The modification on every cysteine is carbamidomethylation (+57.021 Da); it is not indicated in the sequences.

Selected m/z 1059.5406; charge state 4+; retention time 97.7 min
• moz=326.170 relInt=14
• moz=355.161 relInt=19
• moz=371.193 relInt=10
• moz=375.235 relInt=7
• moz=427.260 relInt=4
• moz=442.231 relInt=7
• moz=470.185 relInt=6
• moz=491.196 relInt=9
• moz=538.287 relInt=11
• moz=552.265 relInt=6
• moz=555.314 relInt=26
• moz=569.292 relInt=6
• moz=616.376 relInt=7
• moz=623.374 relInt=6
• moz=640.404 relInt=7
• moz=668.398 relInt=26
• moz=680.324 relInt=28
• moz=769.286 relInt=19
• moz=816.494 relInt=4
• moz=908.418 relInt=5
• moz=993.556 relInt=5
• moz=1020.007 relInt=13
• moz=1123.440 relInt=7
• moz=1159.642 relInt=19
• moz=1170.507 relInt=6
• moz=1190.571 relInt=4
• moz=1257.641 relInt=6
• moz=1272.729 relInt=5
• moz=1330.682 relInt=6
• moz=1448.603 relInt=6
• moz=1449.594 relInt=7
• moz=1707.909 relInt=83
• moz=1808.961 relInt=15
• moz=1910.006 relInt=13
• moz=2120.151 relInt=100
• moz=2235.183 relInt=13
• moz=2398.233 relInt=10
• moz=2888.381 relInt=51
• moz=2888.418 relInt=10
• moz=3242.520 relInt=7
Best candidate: LALQEIPIDPEQPMFDYDPLTTPGGSHITNQSIAAVSLR (90%)
Mods: none
Chemical formula: C188H296N48O61S
Precursor error: +1.8 ppm
Measured neutral mass: 4234.133 Da
Stretches of unproven order: L1-E5, P7-D9, P10-Q12, P13-M14, F15-D16, P19-L20, P23-H27, T29-Q31, S32-I33, A34-V36, S37-R39
What each peak is:
  2120.151 y21+
  1707.909 y17+
  680.324 PIDPEQ internal
  668.398 b6+
  555.314 b5+
  769.286 PMFDYD internal
  355.161 PEQ internal
  1159.642 y11+
  1808.961 y18+
  326.170 PID internal
  1910.006 y19+
  2235.183 y22+
  538.287 b5-NH3+
  2398.233 y23+
  2888.418 y27+
  371.193 LQE internal
  491.196 PMFD internal
  442.231 ALQE internal
  640.404 a6+
  616.376 y6+
  375.235 y3+
  1330.682 y25++
  552.265 PIDPE internal
  470.185 DPEQ internal
  1272.729 y12+
  993.556 b9+
  816.494 y8+

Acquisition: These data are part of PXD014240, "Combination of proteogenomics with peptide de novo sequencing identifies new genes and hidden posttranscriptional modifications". Organism: Sordaria macrospora. Sample details: strain: R19027 (wild type); genotype: wild type; genome: PRJNA391581; material: mycelium; time: 7 days; medium: BMM liquid medium; method: trypsin digestion, pH 8. The protease used was trypsin.